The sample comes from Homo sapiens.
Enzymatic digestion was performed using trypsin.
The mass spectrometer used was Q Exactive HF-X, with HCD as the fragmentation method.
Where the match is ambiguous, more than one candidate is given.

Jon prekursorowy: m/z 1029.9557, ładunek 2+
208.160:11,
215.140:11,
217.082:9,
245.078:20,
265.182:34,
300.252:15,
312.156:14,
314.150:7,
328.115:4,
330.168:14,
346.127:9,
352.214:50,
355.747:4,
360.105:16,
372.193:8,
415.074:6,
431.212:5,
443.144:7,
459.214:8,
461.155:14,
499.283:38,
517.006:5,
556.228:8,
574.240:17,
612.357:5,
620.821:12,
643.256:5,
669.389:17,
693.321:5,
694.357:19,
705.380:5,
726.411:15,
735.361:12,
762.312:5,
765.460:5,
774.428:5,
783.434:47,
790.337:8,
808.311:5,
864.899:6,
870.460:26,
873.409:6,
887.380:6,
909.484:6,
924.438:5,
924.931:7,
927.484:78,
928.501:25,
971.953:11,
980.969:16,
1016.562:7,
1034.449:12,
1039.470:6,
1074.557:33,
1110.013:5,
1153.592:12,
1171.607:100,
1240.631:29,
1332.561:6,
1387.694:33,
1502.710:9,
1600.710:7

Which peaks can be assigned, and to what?
208.160 (y2), 215.140 (b2), 217.082 (internal TD), 245.078 (internal DE), 265.182 (y3), 312.156 (b3-H2O), 328.115 (internal TDE-H2O), 330.168 (b3), 346.127 (internal TDE), 352.214 (y4), 360.105 (internal DED), 431.212 (a4), 459.214 (b4), 461.155 (internal TDED), 499.283 (y5), 556.228 (b5-H2O), 574.240 (b5), 620.821 (y14-H3PO4++), 669.389 (y7), 694.357 (y15-H3PO4++), 726.411 (y8), 783.434 (y9), 790.337 (b7-H3PO4), 870.460 (y10), 887.380 (b8-H3PO4), 909.484 (y11-H2O), 927.484 (y11), 980.969 (prec-H3PO4++), 1034.449 (b9-H3PO4), 1074.557 (y12), 1153.592 (y13-H2O), 1171.607 (y13), 1240.631 (y14-H3PO4), 1387.694 (y15-H3PO4), 1600.710 (y16)

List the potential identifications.
LTDEDFS[+79.9663]PFGSGGGLFSGGK[+4.0251]
Certainty: 99%
Not ruled out: nothing close

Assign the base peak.
The peak at m/z 1171.607 is y13: the last 13 residues (PFGSGGGLFSGGK), charge 1+.

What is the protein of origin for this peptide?
WASH complex subunit 2A (WASHC2A, Q641Q2), residues 346 to 365; the same sequence is also encoded elsewhere (other genes: 1).

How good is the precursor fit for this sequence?
The error is +2.3 ppm relative to the theoretical m/z of 1029.9533.

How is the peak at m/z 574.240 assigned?
m/z 574.240 is identified as b5, representing the first 5 residues (LTDED), charge 1+.